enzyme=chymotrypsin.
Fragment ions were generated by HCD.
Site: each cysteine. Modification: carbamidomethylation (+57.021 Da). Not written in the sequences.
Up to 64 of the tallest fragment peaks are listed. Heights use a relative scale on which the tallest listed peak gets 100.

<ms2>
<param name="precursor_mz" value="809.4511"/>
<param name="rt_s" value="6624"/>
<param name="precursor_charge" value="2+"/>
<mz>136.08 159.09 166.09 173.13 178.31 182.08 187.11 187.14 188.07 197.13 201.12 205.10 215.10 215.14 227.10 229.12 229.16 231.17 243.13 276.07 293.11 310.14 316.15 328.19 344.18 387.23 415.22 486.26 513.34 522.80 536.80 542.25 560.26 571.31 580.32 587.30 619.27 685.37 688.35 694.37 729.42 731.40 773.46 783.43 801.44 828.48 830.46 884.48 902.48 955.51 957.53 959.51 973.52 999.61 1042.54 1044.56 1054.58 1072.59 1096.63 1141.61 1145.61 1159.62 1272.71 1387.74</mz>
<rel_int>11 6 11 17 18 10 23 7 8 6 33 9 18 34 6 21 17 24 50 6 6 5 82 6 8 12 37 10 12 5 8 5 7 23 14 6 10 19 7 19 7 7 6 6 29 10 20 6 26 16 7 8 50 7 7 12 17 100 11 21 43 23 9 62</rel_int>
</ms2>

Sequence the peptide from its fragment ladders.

The precursor's neutral mass is 1616.888 Da, given m/z 809.4511 and charge 2+.

b series, read from the N-terminus, starting from a proton (1.007):
b2 243.13: +242.12 = a gap (could be E + L/I, or K + N, in either order)
b3 344.18: +101.05 = T
b5 560.26: +216.08 = a gap (could be D + T, or E + S, in either order)
b6 688.35: +128.09 = K
b7 801.44: +113.09 = L/I
b8 902.48: +101.04 = T
b9 973.52: +71.04 = A
b10 1072.59: +99.07 = V
b11 1159.62: +87.03 = S
b12 1272.71: +113.09 = L/I
b13 1387.74: +115.03 = D
Step from the last b ion to MH+ less water: 212.14 = a gap (could be L/I + V, in either order)

So far the sequence reads (242.12 Da)T(216.08 Da)KLTAVSLD(212.14 Da), with masses in place of the unread parts. L is written for L/I.

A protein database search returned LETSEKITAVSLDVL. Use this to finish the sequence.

242.12 Da is LE, whose residues add up to 242.127.
216.08 Da is SE, whose residues add up to 216.075.
212.14 Da is VL, whose residues add up to 212.152.
Whole peptide: calculated 1616.887 Da, measured 1616.888.

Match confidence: very high
Peaks accounted for: y(2) 231.17 | b(2) 243.13 | b(3) 344.18 | b(5) 560.26 | b(6) 688.35 | b(7) 801.44 | b(8) 902.48 | b(9) 973.52 | b(10) 1072.59 | b(10)++ 536.80 | b(11) 1159.62 | b(11)++ 580.32 | b(12) 1272.71 | b(13) 1387.74 | b(13)++ 694.37 | y(3)-H2O 328.19 | b(5)-H2O 542.25 | b(7)-H2O 783.43 | b(8)-H2O 884.48 | b(9)-H2O 955.51 | b(10)-H2O 1054.58 | b(11)-H2O 1141.61 | b(11)-H2O++ 571.31 | b(13)-H2O++ 685.37 | a(2) 215.14 | int SL-CO 173.13 | int VS 187.11 | int SL 201.12 | int DV 215.10 | int LD 229.12 | int SLD 316.15 | int VSLD 415.22